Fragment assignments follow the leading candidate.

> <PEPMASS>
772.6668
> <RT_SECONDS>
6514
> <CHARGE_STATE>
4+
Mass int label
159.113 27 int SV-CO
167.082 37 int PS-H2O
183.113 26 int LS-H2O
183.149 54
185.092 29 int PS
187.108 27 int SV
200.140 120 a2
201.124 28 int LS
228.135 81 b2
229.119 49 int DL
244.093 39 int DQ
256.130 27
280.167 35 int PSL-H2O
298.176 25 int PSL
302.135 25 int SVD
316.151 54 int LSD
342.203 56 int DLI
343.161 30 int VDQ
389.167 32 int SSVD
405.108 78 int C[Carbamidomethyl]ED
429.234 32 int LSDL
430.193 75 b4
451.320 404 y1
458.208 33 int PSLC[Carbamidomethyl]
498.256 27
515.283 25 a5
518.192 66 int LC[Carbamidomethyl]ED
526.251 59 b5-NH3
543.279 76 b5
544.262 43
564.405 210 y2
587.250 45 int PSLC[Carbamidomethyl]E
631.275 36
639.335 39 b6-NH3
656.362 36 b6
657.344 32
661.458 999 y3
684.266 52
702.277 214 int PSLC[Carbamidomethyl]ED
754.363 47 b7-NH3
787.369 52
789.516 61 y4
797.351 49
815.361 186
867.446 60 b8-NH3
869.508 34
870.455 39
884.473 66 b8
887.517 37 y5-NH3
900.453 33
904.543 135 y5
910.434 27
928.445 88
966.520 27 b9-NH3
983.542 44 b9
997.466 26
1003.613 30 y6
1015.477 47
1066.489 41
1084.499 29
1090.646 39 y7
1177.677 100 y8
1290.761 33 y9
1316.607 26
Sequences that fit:
1) NLSDLIDLVPSLC[Carbamidomethyl]EDLLSSVDQPLK[TMTpro] 0.99
PTMs: carbamidomethylation on C13 and a TMTpro tag on K25 | Formula: C129[13C]7H228N30[15N]2O46S | Theoretical neutral mass: 3086.6382 Da | Precursor mass error: -0.0 ppm | Share of listed intensity explained: 80% | Bonds covered: 15 of 24 | Measured neutral mass: 3086.638 Da | Stretches of unproven order: N1-L2, S3-D4, D7-L8, P10-L16

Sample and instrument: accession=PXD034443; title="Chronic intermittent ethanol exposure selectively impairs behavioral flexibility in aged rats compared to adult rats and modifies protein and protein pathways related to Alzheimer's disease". In terms of species, the sample is from Rattus norvegicus. Proteins were cut into peptides with trypsin. Acquired on Q Exactive HF.